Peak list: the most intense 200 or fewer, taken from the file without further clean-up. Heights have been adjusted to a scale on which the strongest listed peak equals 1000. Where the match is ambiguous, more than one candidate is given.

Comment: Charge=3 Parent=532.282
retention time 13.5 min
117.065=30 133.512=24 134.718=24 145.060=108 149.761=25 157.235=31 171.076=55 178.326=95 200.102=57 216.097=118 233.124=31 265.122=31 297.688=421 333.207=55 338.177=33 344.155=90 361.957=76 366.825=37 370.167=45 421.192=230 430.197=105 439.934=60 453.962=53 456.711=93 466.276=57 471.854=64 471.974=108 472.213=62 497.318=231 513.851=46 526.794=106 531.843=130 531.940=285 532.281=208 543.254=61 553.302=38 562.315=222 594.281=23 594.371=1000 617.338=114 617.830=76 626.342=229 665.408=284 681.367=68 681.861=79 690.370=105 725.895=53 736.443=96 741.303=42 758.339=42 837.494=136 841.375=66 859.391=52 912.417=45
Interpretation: SGAQQASQTAAPPPRK
Confidence: high
Mods: none
Formula: C66H111N23O23
Intensity explained: 70%
Measured neutral mass: 1593.824 Da
Order not fixed by the main ion series: S1-G2, S7-Q8, P13-K16
Labelled peaks: a2 = 117.065, b2 = 145.060, internal-AQ = 200.102, b3 = 216.097, y5++ = 297.688, y6++ = 333.207, b4 = 344.155, b5 = 472.213, y4 = 497.318, y10++ = 526.794, precursor+++ = 532.281, b6 = 543.254, y11-H2O++ = 553.302, y11++ = 562.315, y5 = 594.371, y12-H2O++ = 617.338, y12-NH3++ = 617.830, y12++ = 626.342, y6 = 665.408, y13-H2O++ = 681.367, y13-NH3++ = 681.861, y13++ = 690.370, y14++ = 725.895, y7 = 736.443, b8 = 758.339, y8 = 837.494, b9-H2O = 841.375, b9 = 859.391, b10-H2O = 912.417

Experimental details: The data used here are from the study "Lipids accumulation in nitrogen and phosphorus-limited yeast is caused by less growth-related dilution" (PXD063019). The study's record names Yarrowia lipolytica and Rhodotorula toruloides. Sample details: strain: IFO0880; material: cells; method: label-free data-dependent acquisition, Orbitrap Fusion Lumos. The peptides result from digestion with trypsin. The fragments were produced by HCD.